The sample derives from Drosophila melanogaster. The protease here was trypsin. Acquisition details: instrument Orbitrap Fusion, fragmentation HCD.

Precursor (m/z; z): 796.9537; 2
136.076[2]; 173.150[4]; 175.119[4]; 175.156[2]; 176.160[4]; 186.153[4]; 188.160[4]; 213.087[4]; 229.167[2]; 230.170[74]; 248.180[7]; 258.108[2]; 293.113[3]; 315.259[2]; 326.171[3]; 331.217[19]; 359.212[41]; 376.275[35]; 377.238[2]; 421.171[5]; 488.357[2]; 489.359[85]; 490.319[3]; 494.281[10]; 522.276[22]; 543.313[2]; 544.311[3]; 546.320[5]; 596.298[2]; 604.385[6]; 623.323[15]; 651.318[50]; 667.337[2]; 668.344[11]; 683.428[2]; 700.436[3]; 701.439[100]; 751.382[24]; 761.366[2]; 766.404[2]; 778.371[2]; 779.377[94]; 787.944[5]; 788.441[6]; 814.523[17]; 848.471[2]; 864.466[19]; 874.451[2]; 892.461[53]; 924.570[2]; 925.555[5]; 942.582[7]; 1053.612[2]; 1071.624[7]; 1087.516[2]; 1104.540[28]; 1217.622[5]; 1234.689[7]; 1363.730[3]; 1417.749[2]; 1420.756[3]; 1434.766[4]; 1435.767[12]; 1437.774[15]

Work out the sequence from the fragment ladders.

Precursor record: m/z 796.9537 | charge 2+ | neutral mass 1591.893 Da.

y fragments, read from the C-terminus, starting with one water and one proton (19.018):
y1 376.275: +357.257 = K(+229.16)
y2 489.359: +113.084 = L/I
y3 604.385: +115.026 = D
y4 701.439: +97.054 = P
y5 814.523: +113.084 = L/I
y6 942.582: +128.059 = Q
y7 1071.624: +129.042 = E
y8 1234.689: +163.065 = Y
Last y ion to MH+: 358.21 = E with the terminal +229.16

b series (read from the N-terminus; start 1.007, a proton):
b1 359.212: +358.205 = E with the terminal +229.16
b2 522.276: +163.064 = Y
b3 651.318: +129.042 = E
b4 779.377: +128.059 = Q
b5 892.461: +113.084 = L/I
b7 1104.540: +212.079 = possibly D + P
b8 1217.622: +113.082 = L/I
Taking water and the last b ion from MH+ leaves 357.27 = K(+229.16)

With a calculated mass of 1591.886 Da, [TMT6plex]-EYEQLPDLK[TMT6plex] is the matched peptide. These steps cannot tell L from I.

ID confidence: 99%
Marked peaks:
imm. Y	136.08
internal-PD	213.09
tag ion	230.17
internal-EQ	258.11
internal-YE	293.11
internal-LPD	326.17
a(1)	331.22
b(1)	359.21
y(1)	376.28
internal-YEQ	421.17
y(2)	489.36
a(2)	494.28
b(2)	522.28
y(3)	604.39
a(3)	623.32
b(3)	651.32
y(4)-H2O	683.43
y(4)	701.44
a(4)	751.38
b(4)-H2O	761.37
b(4)	779.38
p-H2O²⁺	787.94
p-NH3²⁺	788.44
y(5)	814.52
a(5)	864.47
b(5)-H2O	874.45
b(5)	892.46
y(6)-H2O	924.57
y(6)-NH3	925.56
y(6)	942.58
y(7)-H2O	1053.61
y(7)	1071.62
b(7)-NH3	1087.52
b(7)	1104.54
b(8)	1217.62
y(8)	1234.69